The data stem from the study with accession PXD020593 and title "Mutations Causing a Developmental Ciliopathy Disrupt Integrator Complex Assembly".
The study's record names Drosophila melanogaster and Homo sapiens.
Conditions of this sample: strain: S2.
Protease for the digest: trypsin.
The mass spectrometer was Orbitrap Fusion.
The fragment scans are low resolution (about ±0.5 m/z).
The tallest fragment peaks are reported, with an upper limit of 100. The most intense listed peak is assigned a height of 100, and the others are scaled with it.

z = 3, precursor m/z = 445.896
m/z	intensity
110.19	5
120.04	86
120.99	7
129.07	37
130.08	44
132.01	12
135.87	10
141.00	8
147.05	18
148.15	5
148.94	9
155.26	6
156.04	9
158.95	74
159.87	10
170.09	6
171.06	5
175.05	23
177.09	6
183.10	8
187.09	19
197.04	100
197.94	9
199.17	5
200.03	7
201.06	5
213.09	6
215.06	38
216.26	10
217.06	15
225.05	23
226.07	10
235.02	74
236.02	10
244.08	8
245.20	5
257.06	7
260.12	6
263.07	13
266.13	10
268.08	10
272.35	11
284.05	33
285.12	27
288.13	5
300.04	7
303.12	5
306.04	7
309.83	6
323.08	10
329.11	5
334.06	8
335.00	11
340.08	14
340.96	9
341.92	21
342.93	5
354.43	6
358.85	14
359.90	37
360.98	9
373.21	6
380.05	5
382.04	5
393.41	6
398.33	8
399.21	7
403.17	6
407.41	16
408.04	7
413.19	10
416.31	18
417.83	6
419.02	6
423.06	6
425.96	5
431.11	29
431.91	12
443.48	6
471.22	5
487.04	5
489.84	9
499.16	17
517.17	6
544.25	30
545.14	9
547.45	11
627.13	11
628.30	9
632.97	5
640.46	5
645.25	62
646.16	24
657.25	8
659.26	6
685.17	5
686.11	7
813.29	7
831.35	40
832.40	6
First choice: ELDFWTLFHK, 0.99
Theoretical neutral mass: 1334.6659 Da
Matched intensity: 39%
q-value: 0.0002
Neutral mass: 1334.666 Da
Residues the ladder does not order: E1-L2
Peaks accounted for: 120.04 (immonium F); 129.07 (y1-H2O); 147.05 (y1); 158.95 (immonium W); 215.06 (a2); 225.05 (b2-H2O); 284.05 (y2); 323.08 (y5++); 340.08 (b3-H2O); 416.31 (y6++); 431.11 (y3); 431.91 (y3 isotope); 489.84 (y7++); 544.25 (y4); 545.14 (y4 isotope); 547.45 (y8++); 645.25 (y5); 646.16 (y5 isotope); 831.35 (y6); 832.40 (y6 isotope)